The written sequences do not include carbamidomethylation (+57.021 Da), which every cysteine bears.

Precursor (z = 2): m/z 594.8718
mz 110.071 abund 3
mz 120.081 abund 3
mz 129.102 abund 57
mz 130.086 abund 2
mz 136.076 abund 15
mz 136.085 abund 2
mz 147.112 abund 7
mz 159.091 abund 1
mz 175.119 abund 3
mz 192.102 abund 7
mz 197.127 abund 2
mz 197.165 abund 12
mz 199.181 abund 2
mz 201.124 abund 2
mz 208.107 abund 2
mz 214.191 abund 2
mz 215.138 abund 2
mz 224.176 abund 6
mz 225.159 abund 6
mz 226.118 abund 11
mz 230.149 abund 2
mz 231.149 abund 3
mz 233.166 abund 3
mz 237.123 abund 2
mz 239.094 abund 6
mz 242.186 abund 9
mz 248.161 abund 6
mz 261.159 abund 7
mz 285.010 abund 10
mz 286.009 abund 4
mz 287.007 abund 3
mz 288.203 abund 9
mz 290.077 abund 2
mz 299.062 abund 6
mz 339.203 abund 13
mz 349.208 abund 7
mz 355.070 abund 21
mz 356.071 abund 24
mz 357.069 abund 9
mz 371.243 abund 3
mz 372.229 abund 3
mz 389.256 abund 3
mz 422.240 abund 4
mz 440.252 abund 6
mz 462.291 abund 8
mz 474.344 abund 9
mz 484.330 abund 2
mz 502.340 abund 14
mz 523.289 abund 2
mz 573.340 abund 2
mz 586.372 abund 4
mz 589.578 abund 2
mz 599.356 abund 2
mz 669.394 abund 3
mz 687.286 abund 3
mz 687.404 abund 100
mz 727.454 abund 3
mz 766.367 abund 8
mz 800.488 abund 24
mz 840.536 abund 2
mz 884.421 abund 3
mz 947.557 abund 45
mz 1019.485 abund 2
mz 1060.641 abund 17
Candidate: KLFIPQITTK (very strong)
Modified residues: none
Chemical formula: C57H97N13O14
Monoisotopic mass: 1187.7278 Da
Explained intensity: 69%
Bond coverage: 8 of 9
Precursor neutral mass: 1187.729 Da
Fragment matches:
  147.112 y1+
  248.161 y2+
  349.208 y3+
  462.291 y4+
  687.404 y6+
  800.488 y7+
  947.557 y8+
  1060.641 y9+
  242.186 b2+
  389.256 b3+
  502.340 b4+
  727.454 b6+
  840.536 b7+
  129.102 y1-H2O+
  130.086 y1-NH3+
  230.149 y2-H2O+
  669.394 y6-H2O+
  224.176 b2-H2O+
  225.159 b2-NH3+
  371.243 b3-H2O+
  372.229 b3-NH3+
  484.330 b4-H2O+
  214.191 a2+
  474.344 a4+
  197.127 internal IT-H2O
  215.138 internal IT
  226.118 internal PQ
  233.166 internal LF-CO
  261.159 internal LF
  339.203 internal IPQ
  440.252 internal PQIT
  120.081 imm F

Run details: Source organism: Homo sapiens. Fragmentation type: HCD.